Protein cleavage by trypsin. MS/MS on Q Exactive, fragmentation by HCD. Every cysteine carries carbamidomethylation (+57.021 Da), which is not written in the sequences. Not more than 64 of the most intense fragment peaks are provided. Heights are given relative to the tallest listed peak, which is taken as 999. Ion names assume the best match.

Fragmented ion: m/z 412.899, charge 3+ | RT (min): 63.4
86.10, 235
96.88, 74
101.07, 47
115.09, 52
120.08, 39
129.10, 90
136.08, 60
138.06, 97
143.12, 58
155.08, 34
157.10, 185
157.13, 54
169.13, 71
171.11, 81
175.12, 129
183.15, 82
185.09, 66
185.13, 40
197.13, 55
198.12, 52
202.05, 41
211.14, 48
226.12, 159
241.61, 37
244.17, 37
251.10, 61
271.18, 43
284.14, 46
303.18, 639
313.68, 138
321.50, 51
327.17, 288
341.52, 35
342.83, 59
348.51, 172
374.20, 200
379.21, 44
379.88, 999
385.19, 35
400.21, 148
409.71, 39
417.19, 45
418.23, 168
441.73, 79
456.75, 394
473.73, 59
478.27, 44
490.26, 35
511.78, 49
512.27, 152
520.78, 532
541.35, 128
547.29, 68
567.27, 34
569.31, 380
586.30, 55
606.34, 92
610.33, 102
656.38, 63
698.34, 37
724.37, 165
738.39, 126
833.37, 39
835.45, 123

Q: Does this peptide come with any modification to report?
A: None to report.

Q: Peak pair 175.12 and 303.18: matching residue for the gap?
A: The spacing comes out at 128.06. That corresponds to glutamine (Q), residue mass 128.06.

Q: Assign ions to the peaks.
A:
m/z 86.10: imm L/I
m/z 101.07: imm Q
m/z 169.13: a2
m/z 175.12: y1
m/z 197.13: b2
m/z 303.18: y2
m/z 379.88: y10+++
m/z 400.21: y7++
m/z 456.75: y8++
m/z 511.78: y9-H2O++
m/z 512.27: y9-NH3++
m/z 520.78: y9++
m/z 569.31: y10++
m/z 586.30: y5

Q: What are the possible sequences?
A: VPQLGRPADQR (high, 99%)